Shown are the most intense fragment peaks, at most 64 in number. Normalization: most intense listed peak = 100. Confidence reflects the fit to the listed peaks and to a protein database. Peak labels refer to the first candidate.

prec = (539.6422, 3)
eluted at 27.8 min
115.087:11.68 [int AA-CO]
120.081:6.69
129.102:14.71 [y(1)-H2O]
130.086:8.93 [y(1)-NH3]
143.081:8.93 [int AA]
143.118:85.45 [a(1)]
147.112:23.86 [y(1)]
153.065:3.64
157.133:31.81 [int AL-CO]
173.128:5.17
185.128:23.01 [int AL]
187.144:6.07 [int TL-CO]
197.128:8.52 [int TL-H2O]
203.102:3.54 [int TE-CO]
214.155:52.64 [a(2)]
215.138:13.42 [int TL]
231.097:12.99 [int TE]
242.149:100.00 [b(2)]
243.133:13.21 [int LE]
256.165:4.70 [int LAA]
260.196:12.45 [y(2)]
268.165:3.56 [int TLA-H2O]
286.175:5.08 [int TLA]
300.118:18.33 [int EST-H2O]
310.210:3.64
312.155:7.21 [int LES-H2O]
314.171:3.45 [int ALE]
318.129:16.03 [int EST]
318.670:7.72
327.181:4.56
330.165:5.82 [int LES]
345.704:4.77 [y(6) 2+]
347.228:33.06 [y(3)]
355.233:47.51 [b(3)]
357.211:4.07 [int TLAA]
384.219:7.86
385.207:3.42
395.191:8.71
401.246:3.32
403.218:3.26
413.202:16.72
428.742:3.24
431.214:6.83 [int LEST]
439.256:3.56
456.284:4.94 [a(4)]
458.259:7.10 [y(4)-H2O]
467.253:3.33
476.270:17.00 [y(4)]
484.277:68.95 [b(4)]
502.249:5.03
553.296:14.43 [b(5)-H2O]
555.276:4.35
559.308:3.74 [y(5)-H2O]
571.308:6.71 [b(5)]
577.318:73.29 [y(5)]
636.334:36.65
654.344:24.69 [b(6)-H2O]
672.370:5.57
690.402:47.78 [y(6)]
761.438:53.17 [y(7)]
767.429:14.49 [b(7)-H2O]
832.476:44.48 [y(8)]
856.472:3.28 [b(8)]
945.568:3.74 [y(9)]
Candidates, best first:
* [+57.0215]-LALESTLAAITESLK | more likely than not
Measured neutral mass: 1615.905 Da

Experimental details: Digestion was done with trypsin. Spectra from Q Exactive HF, fragmentation method HCD.